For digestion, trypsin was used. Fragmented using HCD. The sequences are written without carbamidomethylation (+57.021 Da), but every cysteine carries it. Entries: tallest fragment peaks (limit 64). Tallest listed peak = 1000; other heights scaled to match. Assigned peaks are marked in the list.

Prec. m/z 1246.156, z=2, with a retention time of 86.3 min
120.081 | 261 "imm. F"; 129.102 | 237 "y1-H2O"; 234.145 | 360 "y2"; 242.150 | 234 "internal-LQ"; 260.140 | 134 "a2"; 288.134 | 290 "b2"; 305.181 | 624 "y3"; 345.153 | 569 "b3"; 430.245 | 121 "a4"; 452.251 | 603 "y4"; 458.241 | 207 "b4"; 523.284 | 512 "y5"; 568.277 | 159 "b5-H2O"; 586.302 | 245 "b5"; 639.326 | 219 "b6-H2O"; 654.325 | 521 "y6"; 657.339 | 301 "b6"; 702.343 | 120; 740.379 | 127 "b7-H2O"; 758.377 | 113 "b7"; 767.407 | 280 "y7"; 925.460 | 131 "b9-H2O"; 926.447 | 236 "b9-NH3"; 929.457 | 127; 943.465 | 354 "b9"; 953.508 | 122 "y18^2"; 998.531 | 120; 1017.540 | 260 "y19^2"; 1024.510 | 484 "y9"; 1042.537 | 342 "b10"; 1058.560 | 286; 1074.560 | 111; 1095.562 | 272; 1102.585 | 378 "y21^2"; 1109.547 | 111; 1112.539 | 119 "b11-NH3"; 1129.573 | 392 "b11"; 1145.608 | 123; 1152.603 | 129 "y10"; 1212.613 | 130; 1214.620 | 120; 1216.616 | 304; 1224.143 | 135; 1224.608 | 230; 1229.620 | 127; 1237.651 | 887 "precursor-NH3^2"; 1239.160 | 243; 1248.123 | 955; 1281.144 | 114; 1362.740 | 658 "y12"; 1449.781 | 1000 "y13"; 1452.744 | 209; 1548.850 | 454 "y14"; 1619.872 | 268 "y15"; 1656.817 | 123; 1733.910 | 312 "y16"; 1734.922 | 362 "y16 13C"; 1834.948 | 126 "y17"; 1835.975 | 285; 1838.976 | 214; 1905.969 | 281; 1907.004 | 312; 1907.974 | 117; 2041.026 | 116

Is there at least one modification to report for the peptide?
None to report.

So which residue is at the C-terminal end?
The residue is lysine (K).

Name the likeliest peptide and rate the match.
* TWGLQATNAVSPLKEQIMAFASK (near certain, 99%)

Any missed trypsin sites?
Count: 1. Location: after K14.

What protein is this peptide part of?
Ubiquinone biosynthesis monooxygenase COQ6, mitochondrial (COQ6, Q9Y2Z9), residues 446 to 468.

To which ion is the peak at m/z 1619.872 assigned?
The peak at m/z 1619.872 comes from y15, that is, the last 15 residues (AVSPLKEQIMAFASK), charge 1+.

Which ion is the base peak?
Peak m/z 1449.781 -> y13: the last 13 residues (SPLKEQIMAFASK), charge 1+.